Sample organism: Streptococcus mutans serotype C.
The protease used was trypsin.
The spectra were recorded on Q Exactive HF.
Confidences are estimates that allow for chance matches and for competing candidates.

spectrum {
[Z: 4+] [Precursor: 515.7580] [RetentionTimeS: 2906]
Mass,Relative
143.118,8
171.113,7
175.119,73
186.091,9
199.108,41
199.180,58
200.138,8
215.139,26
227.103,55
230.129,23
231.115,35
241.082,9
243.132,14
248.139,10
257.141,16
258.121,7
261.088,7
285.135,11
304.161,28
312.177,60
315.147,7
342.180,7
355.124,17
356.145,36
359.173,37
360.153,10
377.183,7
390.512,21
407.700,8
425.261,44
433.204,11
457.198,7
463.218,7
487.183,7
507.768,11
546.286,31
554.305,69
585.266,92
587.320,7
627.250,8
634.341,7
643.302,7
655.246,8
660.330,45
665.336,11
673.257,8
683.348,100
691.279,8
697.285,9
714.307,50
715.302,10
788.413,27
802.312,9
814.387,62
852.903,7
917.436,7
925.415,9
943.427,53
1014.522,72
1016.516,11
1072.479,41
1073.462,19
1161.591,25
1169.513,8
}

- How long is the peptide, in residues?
  It has 16 residues.

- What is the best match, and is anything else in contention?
  LLEENYHFPEKNIEER 99%

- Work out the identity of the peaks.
  175.119 y1, 199.180 a2, 304.161 y2, 433.204 y3, 507.768 y8^2, 546.286 y4, 643.302 y5-NH3, 660.330 y5, 852.903 y13^2, 1014.522 y8, 1161.591 y9
Likely also present: QFTPEEMEELHR, charge 3, m/z 515.91; its peaks: 312.177 y2, 377.183 b3, 425.261 y3, 554.305 y4, 683.348 y5, 814.387 y6, 943.427 y7, 1072.479 y8